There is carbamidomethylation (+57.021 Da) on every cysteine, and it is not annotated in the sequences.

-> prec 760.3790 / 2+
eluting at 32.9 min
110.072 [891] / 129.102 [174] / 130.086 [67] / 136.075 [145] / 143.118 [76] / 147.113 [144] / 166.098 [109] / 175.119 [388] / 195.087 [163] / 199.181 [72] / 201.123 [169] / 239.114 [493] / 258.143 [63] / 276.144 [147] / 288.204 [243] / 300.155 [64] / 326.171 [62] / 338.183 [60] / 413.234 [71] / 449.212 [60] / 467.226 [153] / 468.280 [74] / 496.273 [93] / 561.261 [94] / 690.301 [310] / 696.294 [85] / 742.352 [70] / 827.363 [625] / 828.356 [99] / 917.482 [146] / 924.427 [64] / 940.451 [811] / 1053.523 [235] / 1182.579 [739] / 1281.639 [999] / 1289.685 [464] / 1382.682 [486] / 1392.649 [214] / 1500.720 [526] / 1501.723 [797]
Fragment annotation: y10 = 1281.639 | immonium H = 110.072 | y7 = 940.451 | y9 = 1182.579 | y6 = 827.363 | b2 = 239.114 | y11 = 1382.682 | y1 = 175.119 | y5 = 690.301 | y8 = 1053.523 | int TV = 201.123 | b4 = 467.226 | y4 = 561.261 | b4-H2O = 449.212 | b3 = 338.183
Possible sequences: {"HTVEILHEEQER": "99%"}
Molecular formula: C64H102N20O23; Monoisotopic mass: 1518.7427 Da; Error: +0.5 ppm; Neutral mass: 1518.743 Da; Residues the ladder does not order: E9-E11

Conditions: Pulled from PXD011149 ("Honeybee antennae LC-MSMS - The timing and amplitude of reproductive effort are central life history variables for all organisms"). Sample from Apis mellifera. The protein sample was treated with trypsin for digestion. Data were collected on Q Exactive.